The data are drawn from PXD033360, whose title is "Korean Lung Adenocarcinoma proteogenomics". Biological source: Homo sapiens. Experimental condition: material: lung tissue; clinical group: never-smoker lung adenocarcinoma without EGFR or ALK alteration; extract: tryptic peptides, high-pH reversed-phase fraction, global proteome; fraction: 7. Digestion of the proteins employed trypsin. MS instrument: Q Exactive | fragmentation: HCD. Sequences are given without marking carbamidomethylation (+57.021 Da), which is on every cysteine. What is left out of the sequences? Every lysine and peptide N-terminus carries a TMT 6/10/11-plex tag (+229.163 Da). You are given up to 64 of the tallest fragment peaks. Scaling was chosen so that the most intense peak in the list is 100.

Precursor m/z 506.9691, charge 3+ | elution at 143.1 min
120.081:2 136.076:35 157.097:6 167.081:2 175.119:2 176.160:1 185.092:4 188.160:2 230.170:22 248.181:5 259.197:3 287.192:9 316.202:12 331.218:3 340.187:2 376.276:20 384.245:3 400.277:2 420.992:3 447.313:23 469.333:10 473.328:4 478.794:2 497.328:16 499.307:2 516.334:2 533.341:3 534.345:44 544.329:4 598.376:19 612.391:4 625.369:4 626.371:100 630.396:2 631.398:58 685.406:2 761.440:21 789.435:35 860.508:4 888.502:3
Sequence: GPLEYVPSAK
Match confidence: 0.99
Mods: only the fixed ones; Theoretical neutral mass: 1517.8859 Da; Share of listed intensity explained: 91%; Species: Homo sapiens
Annotation: 136.076 [imm. Y], 157.097 [PS-CO internal], 167.081 [PS-H2O internal], 185.092 [PS internal], 230.170 [whole tag], 259.197 [a1], 287.192 [b1], 316.202 [y4++], 340.187 [PLE internal], 376.276 [y1], 384.245 [b2], 447.313 [y2], 469.333 [a3], 497.328 [b3], 516.334 [y3-H2O], 534.345 [y3], 598.376 [a4], 626.371 [b4], 631.398 [y4], 761.440 [a5], 789.435 [b5], 860.508 [a6], 888.502 [b6]